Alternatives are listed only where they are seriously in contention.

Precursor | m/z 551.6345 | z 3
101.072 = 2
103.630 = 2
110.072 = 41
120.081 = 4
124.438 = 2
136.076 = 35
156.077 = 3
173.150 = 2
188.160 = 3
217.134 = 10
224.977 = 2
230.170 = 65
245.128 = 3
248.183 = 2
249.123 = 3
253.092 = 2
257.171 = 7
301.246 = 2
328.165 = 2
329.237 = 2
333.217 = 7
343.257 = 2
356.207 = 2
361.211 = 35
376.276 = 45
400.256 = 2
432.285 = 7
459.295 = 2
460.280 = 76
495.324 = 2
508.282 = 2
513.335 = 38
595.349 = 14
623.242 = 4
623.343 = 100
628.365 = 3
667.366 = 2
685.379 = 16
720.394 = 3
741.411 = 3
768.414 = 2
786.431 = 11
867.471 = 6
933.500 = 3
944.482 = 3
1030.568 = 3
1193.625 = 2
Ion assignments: 376.276 is y1, 513.335 is y2, 257.171 is y2++, 628.365 is y3, 685.379 is y4, 786.431 is y5, 933.500 is y6, 1193.625 is y8, 361.211 is b1, 460.280 is b2, 623.343 is b3, 720.394 is b4, 867.471 is b5, 495.324 is y2-H2O, 667.366 is y4-H2O, 768.414 is y5-H2O, 333.217 is a1, 432.285 is a2, 595.349 is a3, 217.134 is int PF-CO, 245.128 is int PF, 249.123 is int FT, 253.092 is int DH, 110.072 is imm H, 120.081 is imm F, 136.076 is imm Y, 230.170 is intact tag
ID: [TMT6plex]-MVYPFTGDHK[TMT6plex] (confidence 99%)
Modifications: a TMT 6/10/11-plex tag on the N-terminus and a TMT 6/10/11-plex tag on K10
Mass error: +1.1 ppm
Cleavages seen: 9 of 9
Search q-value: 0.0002
Observed mass: 1651.882 Da
Cleavage: one end was not made by the enzyme
Order taken from the database: none

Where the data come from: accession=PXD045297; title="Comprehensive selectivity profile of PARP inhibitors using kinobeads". The biological source of the sample is Homo sapiens. Experimental condition: material: lysate mix of HEK293, K-562, HepG2 cells and placenta; method: kinobeads pull-down, TMT labelled. Peptides were generated by digestion with trypsin.